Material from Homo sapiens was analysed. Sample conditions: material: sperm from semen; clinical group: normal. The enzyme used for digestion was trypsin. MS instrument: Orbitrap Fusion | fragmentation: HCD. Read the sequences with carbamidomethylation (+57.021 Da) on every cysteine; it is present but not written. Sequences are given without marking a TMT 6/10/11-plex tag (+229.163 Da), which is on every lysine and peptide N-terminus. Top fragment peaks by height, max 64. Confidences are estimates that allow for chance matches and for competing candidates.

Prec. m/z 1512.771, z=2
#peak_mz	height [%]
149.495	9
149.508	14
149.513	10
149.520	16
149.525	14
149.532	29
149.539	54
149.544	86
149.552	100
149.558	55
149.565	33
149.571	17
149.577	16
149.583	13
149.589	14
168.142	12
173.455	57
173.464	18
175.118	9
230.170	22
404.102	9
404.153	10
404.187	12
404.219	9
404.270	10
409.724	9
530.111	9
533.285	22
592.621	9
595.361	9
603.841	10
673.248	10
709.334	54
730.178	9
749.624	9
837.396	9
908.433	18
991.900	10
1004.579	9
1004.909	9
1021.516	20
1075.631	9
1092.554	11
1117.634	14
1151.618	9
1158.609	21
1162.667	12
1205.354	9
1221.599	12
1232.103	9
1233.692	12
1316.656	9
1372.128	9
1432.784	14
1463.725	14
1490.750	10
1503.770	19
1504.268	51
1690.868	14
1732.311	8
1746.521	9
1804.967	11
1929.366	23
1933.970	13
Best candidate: YSNDGAALAELEEQAASANKPNFR (prob. 99%)
Formula: C125[13C]8H208N34[15N]2O44
Monoisotopic mass: 3023.5354 Da
Explained intensity: 30%
Bonds covered: 16 of 23
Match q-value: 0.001
Residues the ladder does not order: S2-D4, G5-A6, Q14-A15, N19-K20, P21-F23
Fragment ions:
709.334  b4
1504.268  precursor-NH3^2
533.285  y4
230.170  whole tag
1158.609  y20^2
1021.516  b8
1503.770  precursor-H2O^2
908.433  b7
1432.784  y11
1463.725  b12
1690.868  y13
1162.667  y8
1221.599  b10
1233.692  y9
1092.554  b9
1004.579  y6
837.396  b6
1075.631  y7
1316.656  y23^2
175.118  y1